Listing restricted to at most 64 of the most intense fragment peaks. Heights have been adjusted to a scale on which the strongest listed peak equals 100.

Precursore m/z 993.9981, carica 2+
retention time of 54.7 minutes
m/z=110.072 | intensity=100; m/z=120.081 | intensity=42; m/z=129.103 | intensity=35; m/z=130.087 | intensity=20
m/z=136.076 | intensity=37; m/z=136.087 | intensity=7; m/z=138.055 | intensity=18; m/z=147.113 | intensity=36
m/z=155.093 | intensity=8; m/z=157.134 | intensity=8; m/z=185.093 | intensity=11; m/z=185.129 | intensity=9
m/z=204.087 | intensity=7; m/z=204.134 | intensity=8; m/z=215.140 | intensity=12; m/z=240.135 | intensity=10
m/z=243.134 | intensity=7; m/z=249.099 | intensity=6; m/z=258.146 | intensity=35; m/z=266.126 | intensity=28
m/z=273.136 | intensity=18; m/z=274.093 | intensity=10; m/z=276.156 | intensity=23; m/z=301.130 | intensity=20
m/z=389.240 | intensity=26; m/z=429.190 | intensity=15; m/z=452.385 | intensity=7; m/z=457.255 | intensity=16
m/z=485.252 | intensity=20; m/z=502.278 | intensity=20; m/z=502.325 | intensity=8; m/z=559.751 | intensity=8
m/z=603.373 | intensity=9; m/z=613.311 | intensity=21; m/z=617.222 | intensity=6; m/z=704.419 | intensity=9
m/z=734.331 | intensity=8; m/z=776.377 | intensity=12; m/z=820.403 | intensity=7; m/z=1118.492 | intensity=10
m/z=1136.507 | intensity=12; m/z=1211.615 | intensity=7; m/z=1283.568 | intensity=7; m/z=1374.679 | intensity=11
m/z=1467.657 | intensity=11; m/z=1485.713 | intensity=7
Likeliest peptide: ALYHQYTDGSFTTILEK [99%]
Modified residues: none
Mass error: +4.1 ppm
Explained intensity: 85%
Backbone bonds with an ion: 12 of 16
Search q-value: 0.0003
From protein: Ceruloplasmin (CP, F6PQ46)
Protein positions: 69-85
Species: Equus caballus
Order taken from the database: A1-L2, T7-S10
Fragment annotation:
ion	m/z
imm H	110.072
imm F	120.081
y1-H2O	129.103
y1-NH3	130.087
imm Y	136.076
y1	147.113
a2	157.134
b2	185.129
TI internal	215.140
LE internal	243.134
y2-H2O	258.146
HQ internal	266.126
YH-CO internal	273.136
y2	276.156
YH internal	301.130
y3	389.240
YHQ internal	429.190
a4	457.255
b4	485.252
y4	502.325
b10-H2O++	559.751
y5	603.373
b5	613.311
y6	704.419
b13-H2O++	734.331
b6	776.377
y14++	820.403
b10-H2O	1118.492
b10	1136.507
y11	1211.615
b11	1283.568
y12	1374.679
b13-H2O	1467.657
y13-NH3	1485.713

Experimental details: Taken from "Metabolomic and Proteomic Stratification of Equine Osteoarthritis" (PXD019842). In terms of species, the sample is from Equus caballus. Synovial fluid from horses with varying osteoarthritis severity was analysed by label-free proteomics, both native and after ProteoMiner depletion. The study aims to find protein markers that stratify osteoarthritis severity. Conditions of this sample: material: synovial fluid; extract: ProteoMiner depleted. Digestion enzyme: trypsin. The instrument used was Q Exactive.